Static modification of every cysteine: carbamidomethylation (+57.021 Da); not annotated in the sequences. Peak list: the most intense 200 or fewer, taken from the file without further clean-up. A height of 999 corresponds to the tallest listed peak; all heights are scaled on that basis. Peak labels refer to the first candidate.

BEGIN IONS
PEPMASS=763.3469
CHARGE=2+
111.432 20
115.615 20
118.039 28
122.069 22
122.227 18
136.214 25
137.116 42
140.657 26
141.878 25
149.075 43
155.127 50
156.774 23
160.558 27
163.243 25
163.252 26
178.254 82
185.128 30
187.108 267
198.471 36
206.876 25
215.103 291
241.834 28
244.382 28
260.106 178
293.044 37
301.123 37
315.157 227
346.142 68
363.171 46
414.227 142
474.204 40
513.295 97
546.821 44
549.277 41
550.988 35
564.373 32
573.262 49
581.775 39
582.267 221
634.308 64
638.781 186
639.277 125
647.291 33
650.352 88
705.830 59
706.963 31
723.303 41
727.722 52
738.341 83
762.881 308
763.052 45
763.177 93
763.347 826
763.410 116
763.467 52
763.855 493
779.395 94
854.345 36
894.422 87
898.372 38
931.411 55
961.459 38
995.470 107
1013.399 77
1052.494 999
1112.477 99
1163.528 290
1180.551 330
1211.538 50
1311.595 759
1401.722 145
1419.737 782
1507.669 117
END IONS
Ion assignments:
m/z 137.116: y1-H2O
m/z 155.127: y1
m/z 187.108: a2
m/z 215.103: b2
m/z 260.106: int. MQ
m/z 315.157: y2
m/z 346.142: b3
m/z 414.227: y3
m/z 474.204: b4
m/z 513.295: y4
m/z 581.775: y10-H2O^2+
m/z 582.267: y10-NH3^2+
m/z 647.291: y11-H2O^2+
m/z 650.352: y5
m/z 705.830: y12^2+
m/z 763.347: precursor^2+
m/z 763.855: precursor^2+ isotope
m/z 779.395: y6
m/z 894.422: y7
m/z 995.470: y8
m/z 1013.399: b9
m/z 1052.494: y9
m/z 1112.477: b10
m/z 1163.528: y10-NH3
m/z 1180.551: y10
m/z 1211.538: b11
m/z 1311.595: y11
Ranked matches: {"DVMQGTDEHVVCK(+8.01)": "99%"}
Formula: C55[13C]6H100N16[15N]2O23S2
Calculated mass: 1524.6792 Da
Precursor mass error: +0.0 ppm
Intensity explained: 65%
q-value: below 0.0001
Measured neutral mass: 1524.679 Da
Stretches of unproven order: none

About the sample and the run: In terms of species, the sample is from Homo sapiens. Recorded for this sample: strain: Jurkat T cells with heavy-labelled Raji B cells; material: PD-1-OST affinity-purified complexes from cell lysate; extract: Strep-Tactin affinity purification. Protein digestion was performed with trypsin. Note that the instrument was Orbitrap Fusion Lumos. Fragment m/z values are singly charged equivalents where a charge could be assigned, and as recorded otherwise.